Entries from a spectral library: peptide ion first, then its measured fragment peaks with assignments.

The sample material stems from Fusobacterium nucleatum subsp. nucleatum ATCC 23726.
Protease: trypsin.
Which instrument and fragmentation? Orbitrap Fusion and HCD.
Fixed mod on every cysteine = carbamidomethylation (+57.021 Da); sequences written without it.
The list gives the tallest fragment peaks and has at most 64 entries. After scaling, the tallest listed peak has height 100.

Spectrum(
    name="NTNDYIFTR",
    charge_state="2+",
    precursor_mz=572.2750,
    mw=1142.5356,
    productMz=[110.071, 120.081, 129.066, 129.102, 130.086, 133.043, 136.076, 141.102, 143.082, 143.118, 147.113, 158.093, 169.097, 171.077, 171.113, 173.129, 173.455, 175.119, 181.061, 185.056, 188.103, 198.088, 199.072, 201.124, 203.067, 216.098, 226.119, 228.135, 230.078, 231.062, 233.129, 249.124, 259.141, 261.157, 276.167, 282.182, 289.134, 299.208, 307.144, 310.104, 313.115, 328.115, 393.141, 399.152, 406.209, 420.229, 423.236, 428.142, 457.761, 477.250, 534.272, 536.320, 540.761, 633.340, 699.384, 746.424, 771.369, 814.411, 817.462, 872.416, 911.428, 914.515, 928.454, 1039.486],
    intensity=[15, 10, 16, 40, 11, 13, 38, 34, 30, 26, 23, 8, 77, 34, 33, 11, 10, 43, 8, 23, 47, 14, 14, 9, 13, 35, 9, 8, 12, 10, 9, 9, 18, 12, 24, 31, 11, 8, 68, 8, 8, 33, 21, 36, 23, 10, 97, 9, 10, 18, 83, 83, 10, 95, 100, 56, 9, 57, 39, 10, 18, 12, 71, 27],
    ion=["", "imm F", "", "", "", "", "imm Y", "", "", "", "", "y1-NH3", "", "", "", "", "", "y1", "", "", "a2", "b2-H2O", "b2-NH3", "", "", "b2", "", "", "", "", "", "", "y2-NH3", "", "y2", "", "", "", "", "", "b3-NH3", "", "NDY internal", "", "y3-NH3", "", "y3", "b4-NH3", "", "", "", "y4", "", "", "y5", "", "", "y6", "", "", "y7-NH3", "", "y7", ""]
)
Estimated probability: 99%